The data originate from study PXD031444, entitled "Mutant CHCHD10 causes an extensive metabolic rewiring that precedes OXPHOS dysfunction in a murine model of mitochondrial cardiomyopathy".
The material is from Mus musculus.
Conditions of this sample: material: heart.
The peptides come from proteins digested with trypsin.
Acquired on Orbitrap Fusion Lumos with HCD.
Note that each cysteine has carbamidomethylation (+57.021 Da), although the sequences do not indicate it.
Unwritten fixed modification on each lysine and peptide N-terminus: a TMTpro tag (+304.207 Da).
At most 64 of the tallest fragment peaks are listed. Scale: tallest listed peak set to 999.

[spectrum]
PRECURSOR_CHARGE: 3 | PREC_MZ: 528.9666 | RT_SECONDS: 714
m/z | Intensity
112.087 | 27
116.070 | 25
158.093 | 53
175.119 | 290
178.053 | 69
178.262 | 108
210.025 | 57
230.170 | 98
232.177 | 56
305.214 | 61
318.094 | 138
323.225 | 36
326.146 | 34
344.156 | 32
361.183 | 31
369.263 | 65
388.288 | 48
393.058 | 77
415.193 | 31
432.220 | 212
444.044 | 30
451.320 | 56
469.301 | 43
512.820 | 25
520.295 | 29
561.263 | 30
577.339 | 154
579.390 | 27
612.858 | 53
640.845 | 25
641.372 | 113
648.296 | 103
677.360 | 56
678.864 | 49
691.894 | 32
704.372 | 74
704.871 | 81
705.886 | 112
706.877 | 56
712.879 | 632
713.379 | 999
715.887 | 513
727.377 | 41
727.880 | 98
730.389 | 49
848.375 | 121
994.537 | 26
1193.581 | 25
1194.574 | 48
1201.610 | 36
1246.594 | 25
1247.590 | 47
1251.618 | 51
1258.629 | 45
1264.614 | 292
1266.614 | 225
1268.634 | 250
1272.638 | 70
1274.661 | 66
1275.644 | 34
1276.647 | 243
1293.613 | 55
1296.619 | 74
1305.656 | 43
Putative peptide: KAESEAGER
Conf.: high
Next best: n/a
Formula: C54[13C]14H115N15[15N]4O23 | Calculated mass: 1583.8764 Da | Error: +1.0 ppm | Share of listed intensity explained: 23% | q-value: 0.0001 | From protein: Sorbin and SH3 domain containing 1 (Sorbs1, A0A5F8MPJ2) | Residues: 1028-1036 | Organism: Mus musculus | Observed mass: 1583.878 Da | Order not fixed by the main ion series: A2-E3
Labelled peaks:
- immonium R-NH3, 112.087
- y1-NH3, 158.093
- y1, 175.119
- tag ion, 305.214
- y3-NH3, 344.156
- y3, 361.183
- b1++, 369.263
- y4-NH3, 415.193
- y4, 432.220
- b3++, 469.301
- b4++, 512.820
- y5, 561.263
- b5++, 577.339
- b6++, 612.858
- b7++, 641.372
- y6, 648.296
- b8++, 705.886
- y8, 848.375